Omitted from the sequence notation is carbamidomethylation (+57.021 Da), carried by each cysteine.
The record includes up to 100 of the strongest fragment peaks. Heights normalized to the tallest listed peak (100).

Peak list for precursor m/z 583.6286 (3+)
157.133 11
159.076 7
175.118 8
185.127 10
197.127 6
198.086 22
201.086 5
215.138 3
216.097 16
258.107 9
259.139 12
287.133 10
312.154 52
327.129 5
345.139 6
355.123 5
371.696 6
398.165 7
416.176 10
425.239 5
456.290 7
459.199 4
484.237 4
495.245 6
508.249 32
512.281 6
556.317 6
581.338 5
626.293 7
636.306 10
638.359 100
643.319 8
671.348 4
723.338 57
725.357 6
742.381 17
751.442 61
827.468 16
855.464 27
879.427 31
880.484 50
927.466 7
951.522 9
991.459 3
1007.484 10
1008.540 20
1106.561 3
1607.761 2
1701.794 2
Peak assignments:
y1 +R 175.118
y4 +GFE 508.249
y5 +Q 636.306
y6 +S 723.338
y8 +GV 879.427
y9 +Q 1007.484
y10 +V 1106.561
b2 +AL 185.127
b5 +VNN 512.281
b6 +M 643.319
b7 +V 742.381
b9 +QG 927.466
y2-NH3 287.133
y9-H2O(2+) 495.245
b6-NH3 626.293
b7-NH3 725.357
a2 157.133
internal-VNNM 459.199
Best candidate: ALVNNMVQGVSQGFER, confident
Mods: none
Formula: C74H121N23O24S
Theoretical neutral mass: 1747.8676 Da
Explained intensity: 33%
Neutral mass: 1747.864 Da

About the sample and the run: The protease here was trypsin. Note that the data were acquired on Orbitrap Fusion Lumos with HCD fragmentation.